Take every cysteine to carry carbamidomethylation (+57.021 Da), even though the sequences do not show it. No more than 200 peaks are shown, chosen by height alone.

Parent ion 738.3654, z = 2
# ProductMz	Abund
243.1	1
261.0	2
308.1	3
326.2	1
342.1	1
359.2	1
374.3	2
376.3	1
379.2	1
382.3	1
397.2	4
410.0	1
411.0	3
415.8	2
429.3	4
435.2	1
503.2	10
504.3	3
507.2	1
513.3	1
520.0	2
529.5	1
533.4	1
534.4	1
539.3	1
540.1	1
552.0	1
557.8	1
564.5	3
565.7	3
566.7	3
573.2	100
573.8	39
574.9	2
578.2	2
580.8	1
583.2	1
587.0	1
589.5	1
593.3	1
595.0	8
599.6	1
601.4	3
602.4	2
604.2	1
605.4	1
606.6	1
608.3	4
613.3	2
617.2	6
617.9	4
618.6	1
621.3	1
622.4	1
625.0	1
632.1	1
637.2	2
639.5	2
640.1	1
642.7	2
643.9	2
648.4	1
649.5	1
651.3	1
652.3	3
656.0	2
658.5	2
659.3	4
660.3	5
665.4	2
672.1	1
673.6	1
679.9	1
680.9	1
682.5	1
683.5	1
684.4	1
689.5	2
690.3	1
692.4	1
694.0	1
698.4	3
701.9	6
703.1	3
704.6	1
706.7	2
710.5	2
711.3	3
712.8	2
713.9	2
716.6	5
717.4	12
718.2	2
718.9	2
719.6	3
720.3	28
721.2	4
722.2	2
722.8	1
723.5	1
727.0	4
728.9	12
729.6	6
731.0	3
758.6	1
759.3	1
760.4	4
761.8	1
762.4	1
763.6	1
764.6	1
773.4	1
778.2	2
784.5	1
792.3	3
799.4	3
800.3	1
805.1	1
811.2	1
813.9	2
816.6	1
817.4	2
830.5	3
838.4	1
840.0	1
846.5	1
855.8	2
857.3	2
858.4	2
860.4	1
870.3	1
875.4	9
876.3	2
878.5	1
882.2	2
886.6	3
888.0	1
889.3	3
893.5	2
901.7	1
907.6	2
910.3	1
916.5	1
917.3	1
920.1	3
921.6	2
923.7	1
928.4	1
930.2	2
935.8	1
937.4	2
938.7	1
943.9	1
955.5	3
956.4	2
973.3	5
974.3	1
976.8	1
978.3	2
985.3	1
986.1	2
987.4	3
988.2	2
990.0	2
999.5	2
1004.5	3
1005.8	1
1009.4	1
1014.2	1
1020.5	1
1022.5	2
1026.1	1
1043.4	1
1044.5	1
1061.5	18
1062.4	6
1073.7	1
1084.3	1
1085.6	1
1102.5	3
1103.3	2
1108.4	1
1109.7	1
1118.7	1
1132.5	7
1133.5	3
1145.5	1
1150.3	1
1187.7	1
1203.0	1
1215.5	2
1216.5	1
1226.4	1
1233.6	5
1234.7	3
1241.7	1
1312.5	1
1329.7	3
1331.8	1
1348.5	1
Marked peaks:
- 503.2: y_4+
- 659.3: y_6+ +GV
- 760.4: y_7+ +T
- 875.4: y_8+ +D
- 1004.5: y_9+ +E
- 1061.5: y_10+ +G
- 1132.5: y_11+ +A
- 566.7: y_11++
- 1233.6: y_12+ +T
- 601.4: b_6+
- 973.3: b_10+
- 1102.5: b_11+ +E
- 397.2: b_4-H2O+
- 698.4: b_7-H2O+
- 955.5: b_10-H2O+
- 573.2: a_6+
- 504.3: y_4+ M+1
- 876.3: y_8+ M+1
- 956.4: b_10-H2O+ M+1
- 974.3: b_10+ M+1
- 1062.4: y_10+ M+1
- 1103.3: b_11+ M+1
- 1133.5: y_11+ M+1
- 1234.7: y_12+ M+1
Peptide call: ELTAGEDTGVELNK (confident, 99%)
Modifications: none
Theoretical neutral mass: 1474.7151 Da
Precursor mass error: +0.8 ppm
Share of listed intensity explained: 35%
Bond coverage: 9 of 13
Protein: Starch synthase catalytic domain-containing protein (KP509_19G049200, A0A8T2SM76)
Species: Ceratopteris richardii
Order taken from the database: E1-L2, G9-V10, L12-K14

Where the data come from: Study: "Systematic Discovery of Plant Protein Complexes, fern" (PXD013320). Taxonomy: Ceratopteris richardii. Recorded for this sample: run type: fraction series; material: frond extract; extract: native extract, size exclusion chromatography. Digest: trypsin. Tandem mass spectra were obtained on Orbitrap Fusion. Fragment masses are of low resolution, good to about 0.5 m/z.